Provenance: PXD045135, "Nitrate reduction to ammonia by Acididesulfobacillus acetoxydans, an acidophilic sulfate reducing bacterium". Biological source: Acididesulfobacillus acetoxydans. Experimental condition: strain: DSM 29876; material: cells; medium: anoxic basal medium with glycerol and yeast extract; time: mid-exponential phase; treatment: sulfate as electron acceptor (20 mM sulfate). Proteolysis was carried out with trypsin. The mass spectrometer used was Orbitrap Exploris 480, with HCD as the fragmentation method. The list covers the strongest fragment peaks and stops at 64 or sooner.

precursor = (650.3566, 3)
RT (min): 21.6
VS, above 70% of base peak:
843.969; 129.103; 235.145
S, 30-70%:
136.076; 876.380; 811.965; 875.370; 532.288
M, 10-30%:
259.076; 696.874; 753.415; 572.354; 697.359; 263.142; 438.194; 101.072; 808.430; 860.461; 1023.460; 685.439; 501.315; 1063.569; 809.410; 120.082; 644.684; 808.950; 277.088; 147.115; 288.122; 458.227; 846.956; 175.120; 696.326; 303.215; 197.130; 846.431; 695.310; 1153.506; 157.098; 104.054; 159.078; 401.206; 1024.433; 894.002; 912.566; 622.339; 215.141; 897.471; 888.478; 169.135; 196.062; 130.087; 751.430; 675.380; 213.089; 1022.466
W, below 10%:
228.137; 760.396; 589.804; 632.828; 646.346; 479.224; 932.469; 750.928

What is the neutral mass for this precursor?
1948.048 Da, obtained as 3 × (m/z − 1.00728).

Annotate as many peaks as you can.
175.120,y1 +R
501.315,y4 +TKP
572.354,y5 +A
685.439,y6 +L
912.566,y8 +QV
750.928,y13²⁺
843.969,y15²⁺ +AD
263.142,b2 +YV
632.828,b11²⁺
811.965,y15-CH4SO²⁺
235.145,a2
644.684,parent-NH3³⁺
101.072,imm. Q
104.054,imm. M
136.076,imm. Y
751.430,y13²⁺+i

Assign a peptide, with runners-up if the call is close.
YVADM(+15.99)ELAKQVLATKPR
Est. probability: 99%